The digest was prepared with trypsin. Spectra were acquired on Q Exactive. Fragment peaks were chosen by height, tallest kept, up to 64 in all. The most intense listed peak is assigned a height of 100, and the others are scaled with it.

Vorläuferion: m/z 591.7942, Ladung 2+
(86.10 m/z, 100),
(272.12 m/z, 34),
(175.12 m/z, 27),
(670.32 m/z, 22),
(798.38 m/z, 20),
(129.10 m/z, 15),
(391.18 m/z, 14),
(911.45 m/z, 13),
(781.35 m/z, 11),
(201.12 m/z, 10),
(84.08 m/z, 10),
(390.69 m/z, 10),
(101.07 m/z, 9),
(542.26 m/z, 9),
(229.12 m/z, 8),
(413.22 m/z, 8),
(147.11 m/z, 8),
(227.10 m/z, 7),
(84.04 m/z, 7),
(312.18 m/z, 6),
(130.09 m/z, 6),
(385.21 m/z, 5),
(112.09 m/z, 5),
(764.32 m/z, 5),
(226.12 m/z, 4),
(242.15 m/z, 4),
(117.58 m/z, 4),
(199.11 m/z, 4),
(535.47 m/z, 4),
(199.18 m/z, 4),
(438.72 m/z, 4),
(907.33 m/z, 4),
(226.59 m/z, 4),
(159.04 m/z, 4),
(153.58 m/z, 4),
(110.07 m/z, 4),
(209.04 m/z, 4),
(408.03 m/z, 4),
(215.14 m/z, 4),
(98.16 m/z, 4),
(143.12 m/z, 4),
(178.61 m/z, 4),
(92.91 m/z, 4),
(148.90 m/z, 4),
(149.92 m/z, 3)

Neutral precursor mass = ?
1181.574 Da, calculated as (m/z − 1.00728) × 2.

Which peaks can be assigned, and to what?
84.04 = immonium E-H2O | 86.10 = immonium L/I | 101.07 = immonium Q | 110.07 = immonium H | 112.09 = immonium R-NH3 | 159.04 = b1 | 175.12 = y1 | 242.15 = internal LQ | 272.12 = b2 | 312.18 = y2 | 385.21 = b3 | 390.69 = y6-H2O(2+) | 391.18 = y6-NH3(2+) | 413.22 = y3 | 542.26 = y4 | 670.32 = y5 | 781.35 = y6-NH3 | 798.38 = y6 | 911.45 = y7

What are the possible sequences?
(+43.01)-DLLQQETHR
Assignment confidence: 85%

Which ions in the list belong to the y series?
y1, y2, y3, y4, y5, y6 and y7.